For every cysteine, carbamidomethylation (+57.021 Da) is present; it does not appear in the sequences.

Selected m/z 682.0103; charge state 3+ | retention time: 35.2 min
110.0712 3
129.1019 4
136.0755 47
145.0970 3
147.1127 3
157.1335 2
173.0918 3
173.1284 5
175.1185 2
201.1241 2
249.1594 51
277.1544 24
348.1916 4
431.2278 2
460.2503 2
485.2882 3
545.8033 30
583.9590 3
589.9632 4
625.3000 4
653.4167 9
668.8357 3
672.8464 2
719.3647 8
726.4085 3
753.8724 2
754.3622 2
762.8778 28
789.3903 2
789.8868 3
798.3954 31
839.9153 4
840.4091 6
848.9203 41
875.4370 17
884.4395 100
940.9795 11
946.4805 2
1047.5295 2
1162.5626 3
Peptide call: YLATASTMDHARHGFLPR [secure]
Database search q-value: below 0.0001
Measured neutral mass: 2043.009 Da
Fragment matches:
884.4395 → y16^2
249.1594 → a2
136.0755 → immonium Y
848.9203 → y15^2
798.3954 → y14^2
545.8033 → y9^2
762.8778 → y13^2
277.1544 → b2
875.4370 → y16-H2O^2
940.9795 → y17^2
719.3647 → y12^2
840.4091 → y15-NH3^2
348.1916 → b3
839.9153 → y15-H2O^2
589.9632 → y16^3
173.0918 → internal AT
789.8868 → y14-NH3^2
110.0712 → immonium H
145.0970 → internal AT-CO
726.4085 → y6
668.8357 → y11^2
175.1185 → y1
753.8724 → y13-H2O^2
754.3622 → y13-NH3^2
789.3903 → y14-H2O^2
431.2278 → b4-H2O

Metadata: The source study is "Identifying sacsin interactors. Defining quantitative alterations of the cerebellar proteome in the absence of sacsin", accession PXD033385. The study's record names Homo sapiens and Mus musculus. The sample: strain: C57BL/6; material: cerebellum; genotype: Sacs knockout; extract: whole tissue lysate (8 M urea); method: Orbitrap Exploris 480. The proteins were cleaved with trypsin. Fragmentation by HCD.